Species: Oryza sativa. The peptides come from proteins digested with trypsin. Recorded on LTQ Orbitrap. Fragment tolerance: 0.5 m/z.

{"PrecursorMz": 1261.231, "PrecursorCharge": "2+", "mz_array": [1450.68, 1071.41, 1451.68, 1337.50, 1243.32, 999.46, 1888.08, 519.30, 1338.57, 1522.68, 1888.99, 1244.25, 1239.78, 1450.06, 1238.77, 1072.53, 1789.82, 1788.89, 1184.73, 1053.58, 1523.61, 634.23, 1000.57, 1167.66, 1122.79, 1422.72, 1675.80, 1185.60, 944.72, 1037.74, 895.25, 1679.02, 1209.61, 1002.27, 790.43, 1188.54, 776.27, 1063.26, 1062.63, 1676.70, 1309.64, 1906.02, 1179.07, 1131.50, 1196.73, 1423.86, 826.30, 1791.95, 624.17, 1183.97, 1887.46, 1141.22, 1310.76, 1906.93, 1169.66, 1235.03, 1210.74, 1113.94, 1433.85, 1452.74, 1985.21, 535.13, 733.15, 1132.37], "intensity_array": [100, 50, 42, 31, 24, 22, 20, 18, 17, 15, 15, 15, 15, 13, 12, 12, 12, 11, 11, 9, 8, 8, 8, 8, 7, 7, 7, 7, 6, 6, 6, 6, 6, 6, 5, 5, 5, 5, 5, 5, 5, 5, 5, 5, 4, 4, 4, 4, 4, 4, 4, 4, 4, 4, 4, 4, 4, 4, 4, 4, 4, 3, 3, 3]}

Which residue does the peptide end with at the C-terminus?
That is lysine (K).

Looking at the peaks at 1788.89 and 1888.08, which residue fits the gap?
The gap equals 99.19 and corresponds to valine (V), which has a residue mass of 99.07.

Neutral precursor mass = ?
From (m/z − 1.00728) × 2 we get 2520.447 Da.

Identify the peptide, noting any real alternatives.
AGLGVFANLRPAAVLPQLVDASTLK (99%)

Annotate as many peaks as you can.
y(5) at 519.30; y(6) at 634.23; y(7) at 733.15; y(10) at 1071.41; y(11) at 1184.73; y(15) at 1522.68; y(16) at 1679.02; y(17) at 1791.95; y(18) at 1906.02; y(20)(2+) at 1062.63; b(10) at 999.46; b(13) at 1238.77; b(14) at 1337.50; b(15) at 1450.68; b(17) at 1675.80; b(18) at 1788.89; b(19) at 1888.08; b(9)-17 at 826.30; b(15)-17 at 1433.85; b(20)-18 at 1985.21; a(14) at 1309.64; a(15) at 1422.72; y(10)-18 or y(20)-18(2+) at 1053.58; b(10) M+1 at 1000.57; y(10) M+1 at 1072.53; y(11) M+1 at 1185.60; b(14) M+1 at 1338.57; b(15) M+1 at 1451.68; y(15) M+1 at 1523.61; b(17) M+1 at 1676.70; b(18) M+1 at 1789.82; b(19) M+1 at 1888.99; y(18) M+1 at 1906.93

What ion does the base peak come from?
At m/z 1450.68 the ion is b(15), which denotes the first 15 residues (AGLGVFANLRPAAVL), charge 1+.